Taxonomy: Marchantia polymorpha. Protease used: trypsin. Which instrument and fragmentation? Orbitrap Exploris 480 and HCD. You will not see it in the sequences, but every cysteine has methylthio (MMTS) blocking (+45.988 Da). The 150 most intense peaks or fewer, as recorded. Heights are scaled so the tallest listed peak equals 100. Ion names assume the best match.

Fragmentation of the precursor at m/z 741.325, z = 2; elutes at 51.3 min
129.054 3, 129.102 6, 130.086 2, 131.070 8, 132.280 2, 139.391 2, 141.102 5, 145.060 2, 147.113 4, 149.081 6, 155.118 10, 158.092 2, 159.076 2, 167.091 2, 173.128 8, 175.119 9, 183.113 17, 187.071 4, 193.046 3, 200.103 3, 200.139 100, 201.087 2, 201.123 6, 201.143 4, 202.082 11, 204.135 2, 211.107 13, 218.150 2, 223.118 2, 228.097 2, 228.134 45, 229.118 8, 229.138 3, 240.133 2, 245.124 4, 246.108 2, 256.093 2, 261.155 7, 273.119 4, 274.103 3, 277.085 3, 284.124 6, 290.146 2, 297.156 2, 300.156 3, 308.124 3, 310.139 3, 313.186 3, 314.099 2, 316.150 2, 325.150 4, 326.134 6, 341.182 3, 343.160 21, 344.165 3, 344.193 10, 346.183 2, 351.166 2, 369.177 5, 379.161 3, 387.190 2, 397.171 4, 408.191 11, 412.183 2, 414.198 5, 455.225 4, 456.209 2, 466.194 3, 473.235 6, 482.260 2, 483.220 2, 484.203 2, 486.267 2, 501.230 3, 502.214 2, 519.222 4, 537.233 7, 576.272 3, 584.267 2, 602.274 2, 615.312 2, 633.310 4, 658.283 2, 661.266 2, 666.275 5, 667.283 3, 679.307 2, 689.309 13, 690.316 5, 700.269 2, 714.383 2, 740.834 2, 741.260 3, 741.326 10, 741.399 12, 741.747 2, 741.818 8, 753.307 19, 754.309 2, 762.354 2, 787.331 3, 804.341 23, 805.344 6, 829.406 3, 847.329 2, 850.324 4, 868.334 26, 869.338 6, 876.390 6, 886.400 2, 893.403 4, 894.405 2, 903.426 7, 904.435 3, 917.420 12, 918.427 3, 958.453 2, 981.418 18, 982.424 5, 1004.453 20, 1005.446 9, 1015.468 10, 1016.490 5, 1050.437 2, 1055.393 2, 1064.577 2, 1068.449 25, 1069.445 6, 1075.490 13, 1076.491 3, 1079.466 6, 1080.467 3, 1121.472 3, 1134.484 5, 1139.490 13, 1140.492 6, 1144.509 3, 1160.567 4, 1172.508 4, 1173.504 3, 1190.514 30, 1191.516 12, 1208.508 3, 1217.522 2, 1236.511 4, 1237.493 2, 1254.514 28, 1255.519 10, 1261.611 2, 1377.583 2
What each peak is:
147.113: y1
204.135: y2
261.155: y3
408.191: y4
537.233: y5
666.275: y6
753.307: y7
868.334: y8
981.418: y9
1068.449: y10
1139.490: y11
1254.514: y12
228.134: b2
343.160: b3
414.198: b4
501.230: b5
129.102: y1-H2O
130.086: y1-NH3
344.193: y4-CH4SO
519.222: y5-H2O
602.274: y6-CH4SO
689.309: y7-CH4SO
804.341: y8-CH4SO
850.324: y8-H2O
917.420: y9-CH4SO
1004.453: y10-CH4SO
1050.437: y10-H2O
1075.490: y11-CH4SO
1121.472: y11-H2O
1190.514: y12-CH4SO
1236.511: y12-H2O
1237.493: y12-NH3
211.107: b2-NH3
325.150: b3-H2O
326.134: b3-NH3
397.171: b4-NH3
483.220: b5-H2O
484.203: b5-NH3
200.139: a2
473.235: a5
741.326: precursor++
159.076: int(AS)
173.128: int(SL-CO)
183.113: int(SL-H2O)
187.071: int(DA)
201.123: int(SL)
229.118: int(LD)
256.093: int(DAS-H2O)
274.103: int(DAS)
277.085: int(EM(+15.99))
300.156: int(LDA)
316.150: int(SLD)
387.190: int(LDAS)
201.143: a2 iso1
229.138: b2 iso1
344.165: b3 iso1
667.283: y6 iso1
690.316: y7-CH4SO iso1
754.309: y7 iso1
805.344: y8-CH4SO iso1
869.338: y8 iso1
918.427: y9-CH4SO iso1
982.424: y9 iso1
1069.445: y10 iso1
1076.491: y11-CH4SO iso1
1140.492: y11 iso1
1191.516: y12-CH4SO iso1
1255.519: y12 iso1
Suggested sequence: NLDASLDSEEM(+15.99)GGK (0.99)
Explained intensity: 71%